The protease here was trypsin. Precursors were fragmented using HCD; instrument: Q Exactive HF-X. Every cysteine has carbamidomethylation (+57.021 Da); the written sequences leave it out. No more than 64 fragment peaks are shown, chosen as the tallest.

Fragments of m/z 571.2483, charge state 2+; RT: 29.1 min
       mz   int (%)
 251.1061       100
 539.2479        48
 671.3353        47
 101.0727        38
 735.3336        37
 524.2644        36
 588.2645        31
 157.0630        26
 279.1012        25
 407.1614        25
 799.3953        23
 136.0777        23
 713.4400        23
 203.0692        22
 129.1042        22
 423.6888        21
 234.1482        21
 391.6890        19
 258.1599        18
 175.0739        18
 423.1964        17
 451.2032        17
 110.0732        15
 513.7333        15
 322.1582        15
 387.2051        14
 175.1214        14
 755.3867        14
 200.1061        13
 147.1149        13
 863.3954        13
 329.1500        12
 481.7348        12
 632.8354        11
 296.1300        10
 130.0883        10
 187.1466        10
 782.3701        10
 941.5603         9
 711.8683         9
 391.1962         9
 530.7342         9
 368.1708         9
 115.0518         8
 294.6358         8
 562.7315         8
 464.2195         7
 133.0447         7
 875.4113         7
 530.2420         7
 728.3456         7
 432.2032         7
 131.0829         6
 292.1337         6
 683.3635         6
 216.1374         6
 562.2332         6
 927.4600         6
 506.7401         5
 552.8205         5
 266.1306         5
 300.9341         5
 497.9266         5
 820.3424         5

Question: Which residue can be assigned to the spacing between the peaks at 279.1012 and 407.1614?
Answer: They sit 128.0602 apart, and that matches glutamine (Q) (residue mass 128.0586).

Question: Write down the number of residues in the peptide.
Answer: It has 8 residues.

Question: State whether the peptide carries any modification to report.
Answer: Affirmative: oxidation on M7.

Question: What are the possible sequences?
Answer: DYQFHEM[Oxidation]R
Confidence: 99%
Next best: none

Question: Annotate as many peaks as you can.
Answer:
101.07  imm(Q)
110.07  imm(H)
136.08  imm(Y)
175.12  y1
251.11  a2
258.16  y2-CH4SO
279.10  b2
294.64  y4^2
322.16  y2
368.17  y5^2
387.21  y3-CH4SO
407.16  b3
423.20  y6-H2O^2
423.69  y6-NH3^2
432.20  y6^2
451.20  y3
481.73  y7-CH4SO^2
513.73  y7^2
524.26  y4-CH4SO
539.25  precursor-CH4SO^2
562.73  precursor-NH3^2
588.26  y4
671.34  y5-CH4SO
735.33  y5
799.40  y6-CH4SO
820.34  b6
863.40  y6

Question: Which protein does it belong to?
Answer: Histidine--tRNA ligase (hisS, A0AAW8RCM8, Carnobacterium divergens), residues 33 to 40; number of other genes with the same peptide: 1.

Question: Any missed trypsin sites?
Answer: Zero missed sites.

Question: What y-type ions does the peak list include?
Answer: y1, y2, y3, y4, y5, y6 and y7.

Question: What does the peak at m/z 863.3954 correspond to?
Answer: The identity of the m/z 863.3954 peak is y6: the last 6 residues (QFHEMR), charge 1+.